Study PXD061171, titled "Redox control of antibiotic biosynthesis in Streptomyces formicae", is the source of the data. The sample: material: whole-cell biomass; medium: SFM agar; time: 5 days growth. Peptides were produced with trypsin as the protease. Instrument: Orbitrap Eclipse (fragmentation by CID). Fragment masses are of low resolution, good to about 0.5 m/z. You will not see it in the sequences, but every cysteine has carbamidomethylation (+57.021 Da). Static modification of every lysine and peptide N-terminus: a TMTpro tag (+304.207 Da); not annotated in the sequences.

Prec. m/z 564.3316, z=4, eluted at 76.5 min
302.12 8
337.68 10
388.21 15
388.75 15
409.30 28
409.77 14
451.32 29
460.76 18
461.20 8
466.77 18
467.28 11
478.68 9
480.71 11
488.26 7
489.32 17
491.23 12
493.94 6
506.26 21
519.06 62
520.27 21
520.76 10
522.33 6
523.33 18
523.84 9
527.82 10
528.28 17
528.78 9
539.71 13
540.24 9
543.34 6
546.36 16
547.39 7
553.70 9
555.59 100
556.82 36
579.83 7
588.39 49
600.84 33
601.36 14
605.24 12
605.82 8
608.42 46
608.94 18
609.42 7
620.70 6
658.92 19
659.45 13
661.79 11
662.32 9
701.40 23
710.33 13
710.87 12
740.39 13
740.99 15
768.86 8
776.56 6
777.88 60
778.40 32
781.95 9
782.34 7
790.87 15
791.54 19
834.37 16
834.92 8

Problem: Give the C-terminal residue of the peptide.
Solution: Lysine, K.

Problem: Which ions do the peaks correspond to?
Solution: y1 451.32 | b2 506.26 | y7(2+) 579.83 | b9(2+) 605.24 | y8(2+) 608.42 | y9(2+) 658.92 | b10(2+) 661.79 | y10(2+) 740.39

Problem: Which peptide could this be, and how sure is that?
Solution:
  SNPATYTGLLDPIRK - very high

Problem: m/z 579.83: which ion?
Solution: m/z 579.83 is assigned as y7(2+), that is, the last 7 residues (LLDPIRK), charge 2+.

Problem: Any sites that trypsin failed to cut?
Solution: Missed cleavage count: 1; located after R14.